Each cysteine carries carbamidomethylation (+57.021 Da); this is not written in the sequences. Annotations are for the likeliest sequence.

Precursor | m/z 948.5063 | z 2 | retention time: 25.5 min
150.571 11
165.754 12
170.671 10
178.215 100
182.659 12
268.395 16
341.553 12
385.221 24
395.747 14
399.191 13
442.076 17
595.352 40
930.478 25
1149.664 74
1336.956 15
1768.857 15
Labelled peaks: 385.221 y3 +THK | 595.352 y5 +PI | 1149.664 y10
Proposed peptide: SDLDTSKPLSEKPITHK
How sure: 0.60
Close rivals: another sequence or form - 0.40
Observed mass: 1894.998 Da

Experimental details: organism=Homo sapiens. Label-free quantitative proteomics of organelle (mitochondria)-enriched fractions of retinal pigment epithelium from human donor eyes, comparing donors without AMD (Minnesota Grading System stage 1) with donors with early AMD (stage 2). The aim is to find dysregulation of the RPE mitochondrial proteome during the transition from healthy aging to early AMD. Conditions of this sample: material: retinal pigment epithelium, organelle-enriched fraction; clinical group: no AMD (Minnesota Grading System stage 1). Proteins were proteolysed with trypsin. Instrument for these spectra: Orbitrap Fusion Lumos.